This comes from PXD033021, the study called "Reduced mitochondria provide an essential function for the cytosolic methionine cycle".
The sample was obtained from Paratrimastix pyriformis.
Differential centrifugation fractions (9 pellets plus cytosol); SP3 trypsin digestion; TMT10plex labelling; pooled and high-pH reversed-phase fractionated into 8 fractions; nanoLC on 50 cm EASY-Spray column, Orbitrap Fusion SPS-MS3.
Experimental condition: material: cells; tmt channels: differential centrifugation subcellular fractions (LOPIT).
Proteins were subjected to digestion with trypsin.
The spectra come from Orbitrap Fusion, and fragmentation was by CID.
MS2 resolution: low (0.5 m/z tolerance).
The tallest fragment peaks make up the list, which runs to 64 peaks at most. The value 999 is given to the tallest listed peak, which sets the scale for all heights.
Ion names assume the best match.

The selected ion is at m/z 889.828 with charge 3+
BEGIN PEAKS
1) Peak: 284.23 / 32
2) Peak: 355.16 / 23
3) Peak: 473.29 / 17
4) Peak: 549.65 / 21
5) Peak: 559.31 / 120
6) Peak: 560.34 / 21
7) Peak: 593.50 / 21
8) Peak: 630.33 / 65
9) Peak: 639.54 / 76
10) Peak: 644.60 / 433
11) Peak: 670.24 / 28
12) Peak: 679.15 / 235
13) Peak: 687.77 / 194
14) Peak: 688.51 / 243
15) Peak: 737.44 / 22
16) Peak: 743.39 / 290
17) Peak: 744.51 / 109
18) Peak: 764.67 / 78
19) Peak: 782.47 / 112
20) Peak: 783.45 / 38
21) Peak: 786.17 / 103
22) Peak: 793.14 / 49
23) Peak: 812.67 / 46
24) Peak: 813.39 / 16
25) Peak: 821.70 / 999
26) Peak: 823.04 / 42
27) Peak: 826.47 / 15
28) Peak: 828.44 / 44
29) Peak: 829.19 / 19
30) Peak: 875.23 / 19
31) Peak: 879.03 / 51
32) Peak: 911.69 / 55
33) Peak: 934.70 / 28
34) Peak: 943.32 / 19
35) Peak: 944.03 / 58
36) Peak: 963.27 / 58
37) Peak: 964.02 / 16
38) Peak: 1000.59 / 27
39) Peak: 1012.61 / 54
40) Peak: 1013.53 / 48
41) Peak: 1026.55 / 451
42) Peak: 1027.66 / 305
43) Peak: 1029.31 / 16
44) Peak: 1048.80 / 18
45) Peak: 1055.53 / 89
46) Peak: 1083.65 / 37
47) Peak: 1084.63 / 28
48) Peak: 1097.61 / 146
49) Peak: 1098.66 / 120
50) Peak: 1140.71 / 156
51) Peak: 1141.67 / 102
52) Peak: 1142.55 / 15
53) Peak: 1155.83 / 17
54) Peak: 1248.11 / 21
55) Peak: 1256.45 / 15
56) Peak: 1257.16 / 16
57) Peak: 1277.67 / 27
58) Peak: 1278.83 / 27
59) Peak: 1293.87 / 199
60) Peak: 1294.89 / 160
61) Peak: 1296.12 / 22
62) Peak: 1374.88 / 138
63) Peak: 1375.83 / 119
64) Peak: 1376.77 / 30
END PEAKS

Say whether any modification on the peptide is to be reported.
Yes. The peptide carries the following: a TMT 6/10/11-plex tag on the N-terminus.

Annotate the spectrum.
473.29 -> y4+, 782.47 -> y7+, 1012.61 -> y9+, 1083.65 -> y10+, 1140.71 -> y11+, 1277.67 -> y12+, 639.54 -> y12++, 1374.88 -> y13+, 687.77 -> y13++, 737.44 -> y14++, 786.17 -> y15++, 821.70 -> y16++, 963.27 -> y19++, 1055.53 -> y21++, 559.31 -> b3+, 630.33 -> b4+, 743.39 -> b5+, 1026.55 -> b8+, 1097.61 -> b9+, 1293.87 -> b11+, 793.14 -> b14++, 828.44 -> b15++, 679.15 -> y13-H2O++, 560.34 -> b3+ 13C, 744.51 -> b5+ 13C, 783.45 -> y7+ 13C, 1027.66 -> b8+ 13C, 1084.63 -> y10+ 13C, 1098.66 -> b9+ 13C, 1141.67 -> y11+ 13C, 1278.83 -> y12+ 13C, 1294.89 -> b11+ 13C, 1375.83 -> y13+ 13C

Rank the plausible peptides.
(+229.16)-TLDALPADAPVPHGATEPLVNLAR - confident

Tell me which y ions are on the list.
y4, y7, y9, y10, y11, y12, y13, y14, y15, y16, y19 and y21.

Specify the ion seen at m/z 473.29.
The ion y4+ gives the peak at m/z 473.29; it corresponds to the last 4 residues (NLAR), charge 1+.

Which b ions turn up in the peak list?
b3, b4, b5, b8, b9, b11, b14 and b15.

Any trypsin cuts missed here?
Count: 0.